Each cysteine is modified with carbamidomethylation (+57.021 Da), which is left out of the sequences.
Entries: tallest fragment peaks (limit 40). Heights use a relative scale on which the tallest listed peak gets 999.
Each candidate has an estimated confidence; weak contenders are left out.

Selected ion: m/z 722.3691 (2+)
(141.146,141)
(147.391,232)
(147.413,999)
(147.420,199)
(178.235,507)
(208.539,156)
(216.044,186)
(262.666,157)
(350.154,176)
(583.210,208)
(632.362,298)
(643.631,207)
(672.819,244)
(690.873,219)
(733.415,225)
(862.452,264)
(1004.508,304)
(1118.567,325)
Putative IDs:
1. VPENAAETPTLSSK 90%
Modified residues: none
Molecular formula: C61H102N16O24
Calculated monoisotopic mass: 1442.7253 Da
Error: -1.1 ppm
Matched intensity: 22%
Bonds covered: 4 of 13
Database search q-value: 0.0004
Order not shown by the fragments: V1-E3, N4-A6, P9-K14
Peak identities: 632.362 -> y6 | 733.415 -> y7 | 862.452 -> y8 | 1118.567 -> y11

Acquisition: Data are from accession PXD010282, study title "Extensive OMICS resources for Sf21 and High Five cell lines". The study's record names Spodoptera frugiperda and Trichoplusia ni. Protease: trypsin. Peaks come from MaxQuant's processed lists, in which most multiply charged fragments are given as 1+.